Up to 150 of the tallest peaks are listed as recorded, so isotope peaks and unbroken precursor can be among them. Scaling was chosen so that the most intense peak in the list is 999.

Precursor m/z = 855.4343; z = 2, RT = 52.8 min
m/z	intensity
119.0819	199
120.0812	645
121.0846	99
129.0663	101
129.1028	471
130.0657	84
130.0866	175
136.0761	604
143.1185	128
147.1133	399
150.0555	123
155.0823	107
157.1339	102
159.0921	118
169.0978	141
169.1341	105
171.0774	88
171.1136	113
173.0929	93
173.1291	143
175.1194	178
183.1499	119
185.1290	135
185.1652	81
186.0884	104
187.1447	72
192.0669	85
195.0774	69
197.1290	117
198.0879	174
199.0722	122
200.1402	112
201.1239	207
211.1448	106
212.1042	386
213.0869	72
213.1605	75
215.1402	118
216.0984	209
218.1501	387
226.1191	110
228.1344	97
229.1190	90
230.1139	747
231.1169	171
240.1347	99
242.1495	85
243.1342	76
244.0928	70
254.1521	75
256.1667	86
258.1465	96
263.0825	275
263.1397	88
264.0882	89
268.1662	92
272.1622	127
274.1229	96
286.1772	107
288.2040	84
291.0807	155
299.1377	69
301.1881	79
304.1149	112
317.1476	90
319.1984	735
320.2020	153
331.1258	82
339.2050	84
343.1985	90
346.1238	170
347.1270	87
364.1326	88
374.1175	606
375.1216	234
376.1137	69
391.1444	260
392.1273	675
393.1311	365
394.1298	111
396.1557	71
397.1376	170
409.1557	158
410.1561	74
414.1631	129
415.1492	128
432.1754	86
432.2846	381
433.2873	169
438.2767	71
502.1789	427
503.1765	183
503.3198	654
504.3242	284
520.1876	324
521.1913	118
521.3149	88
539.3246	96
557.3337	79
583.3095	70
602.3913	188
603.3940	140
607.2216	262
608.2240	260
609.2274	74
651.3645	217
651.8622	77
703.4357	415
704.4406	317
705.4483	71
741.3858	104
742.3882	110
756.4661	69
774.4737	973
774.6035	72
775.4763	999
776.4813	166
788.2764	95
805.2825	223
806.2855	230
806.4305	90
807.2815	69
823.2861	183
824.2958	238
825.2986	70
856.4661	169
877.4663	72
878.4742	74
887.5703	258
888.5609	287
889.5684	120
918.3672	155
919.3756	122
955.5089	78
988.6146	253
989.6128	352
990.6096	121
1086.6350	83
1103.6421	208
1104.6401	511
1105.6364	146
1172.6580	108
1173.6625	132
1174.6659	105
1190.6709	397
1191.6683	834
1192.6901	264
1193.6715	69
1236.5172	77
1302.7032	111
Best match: C[Pyro-carbamidomethyl]FTQSDTIATVALTAK
Probability: 75%
Precursor neutral mass: 1708.854 Da
Fragment assignments:
147.1133,y1
218.1501,y2
319.1984,y3
432.2846,y4
503.3198,y5
602.3913,y6
703.4357,y7
774.4737,y8
887.5703,y9
988.6146,y10
1103.6421,y11
1190.6709,y12
291.0807,b2
392.1273,b3
520.1876,b4
607.2216,b5
823.2861,b7
129.1028,y1-H2O
130.0866,y1-NH3
200.1402,y2-H2O
201.1239,y2-NH3
301.1881,y3-H2O
756.4661,y8-H2O
1172.6580,y12-H2O
651.3645,y13-NH3(2+)
374.1175,b3-H2O
502.1789,b4-H2O
805.2825,b7-H2O
918.3672,b8-H2O
263.0825,a2
364.1326,a3
143.1185,int. VA-CO
155.0823,int. AT-H2O
157.1339,int. IA-CO
171.1136,int. VA
173.0929,int. AT
185.1290,int. IA
187.1447,int. TI-CO
197.1290,int. TI-H2O
198.0879,int. QS-H2O
212.1042,int. TQ-H2O
215.1402,int. TI
216.0984,int. QS
230.1139,int. TQ
254.1521,int. ATV-H2O
268.1662,int. TIA-H2O
272.1622,int. ATV
286.1772,int. TIA
299.1377,int. TQS-H2O
304.1149,int. SDT
317.1476,int. TQS
331.1258,int. QSD
343.1985,int. ATVA
432.1754,int. TQSD
120.0812,imm F
121.0846,imm F 13C
231.1169,int. TQ 13C
264.0882,a2 13C
320.2020,y3 13C
375.1216,b3-H2O 13C
393.1311,b3 13C
433.2873,y4 13C
504.3242,y5 13C
521.1913,b4 13C
603.3940,y6 13C
651.8622,y13-NH3(2+) 13C
704.4406,y7 13C
705.4483,y7 13C2
806.2855,b7-H2O 13C
807.2815,b7-H2O 13C2
919.3756,b8-H2O 13C
1173.6625,y12-H2O 13C
1174.6659,y12-H2O 13C2

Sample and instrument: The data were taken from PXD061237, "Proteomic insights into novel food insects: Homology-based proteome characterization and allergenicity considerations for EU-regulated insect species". Sample conditions: material: dried whole insect powder. Protease: trypsin. Measurements were performed with Q Exactive HF as the instrument.